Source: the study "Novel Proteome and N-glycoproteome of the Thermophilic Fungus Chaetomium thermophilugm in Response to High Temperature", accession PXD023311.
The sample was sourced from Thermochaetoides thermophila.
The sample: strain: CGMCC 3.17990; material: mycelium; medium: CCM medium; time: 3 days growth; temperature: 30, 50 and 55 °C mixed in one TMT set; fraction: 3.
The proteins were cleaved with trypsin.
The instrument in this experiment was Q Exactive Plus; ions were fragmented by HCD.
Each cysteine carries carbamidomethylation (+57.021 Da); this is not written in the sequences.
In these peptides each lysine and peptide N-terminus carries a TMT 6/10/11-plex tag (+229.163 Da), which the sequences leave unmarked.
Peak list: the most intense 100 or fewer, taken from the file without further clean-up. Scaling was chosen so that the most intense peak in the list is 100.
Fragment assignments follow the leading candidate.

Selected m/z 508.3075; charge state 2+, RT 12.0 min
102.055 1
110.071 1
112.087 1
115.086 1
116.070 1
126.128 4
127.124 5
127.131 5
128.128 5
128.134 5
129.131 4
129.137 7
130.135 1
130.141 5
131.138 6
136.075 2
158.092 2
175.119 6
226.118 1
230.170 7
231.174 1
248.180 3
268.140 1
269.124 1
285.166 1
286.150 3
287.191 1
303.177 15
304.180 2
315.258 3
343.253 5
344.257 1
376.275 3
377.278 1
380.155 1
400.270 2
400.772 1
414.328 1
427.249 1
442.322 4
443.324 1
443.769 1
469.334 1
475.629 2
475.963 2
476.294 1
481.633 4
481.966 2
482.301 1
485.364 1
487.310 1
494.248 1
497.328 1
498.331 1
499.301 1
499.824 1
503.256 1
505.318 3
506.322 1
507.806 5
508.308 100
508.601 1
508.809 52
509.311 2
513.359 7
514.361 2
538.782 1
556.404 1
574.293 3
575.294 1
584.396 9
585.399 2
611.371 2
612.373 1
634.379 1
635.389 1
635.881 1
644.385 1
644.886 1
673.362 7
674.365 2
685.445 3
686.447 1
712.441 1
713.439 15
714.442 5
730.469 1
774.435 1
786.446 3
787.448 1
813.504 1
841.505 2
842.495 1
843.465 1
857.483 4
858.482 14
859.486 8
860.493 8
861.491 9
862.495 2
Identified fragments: 102.055: immonium E, 112.087: immonium R-NH3, 126.128: reporter ion, 127.124: reporter ion, 127.131: reporter ion, 128.128: reporter ion, 128.134: reporter ion, 129.131: reporter ion, 129.137: reporter ion, 130.135: reporter ion, 130.141: reporter ion, 131.138: reporter ion, 158.092: y1-NH3, 175.119: y1, 230.170: tag ion, 231.174: tag ion iso1, 285.166: y2-H2O, 286.150: y2-NH3, 303.177: y2, 304.180: y2 iso1, 315.258: a1, 343.253: b1, 344.257: b1 iso1, 414.328: a2, 442.322: b2, 443.324: b2 iso1, 485.364: a3, 499.301: parent-H2O 2+, 503.256: y4, 508.308: parent 2+, 508.809: parent 2+ iso1, 509.311: parent 2+ iso2, 513.359: b3, 514.361: b3 iso1, 556.404: a4, 574.293: y5, 575.294: y5 iso1, 584.396: b4, 585.399: b4 iso1, 673.362: y6, 674.365: y6 iso1, 685.445: a5, 686.447: a5 iso1, 713.439: b5, 714.442: b5 iso1
ID: LVAAEQR (99%)
Modified residues: only the fixed ones; Elemental formula: C41[13C]4H79N12[15N]O13; Error: -2.0 ppm; Share of listed intensity explained: 74%; Bonds covered: 6 of 6; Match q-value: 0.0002; Protein: Cyclin-like domain-containing protein (CTHT_0069020, G0SH78); Species: Chaetomium thermophilum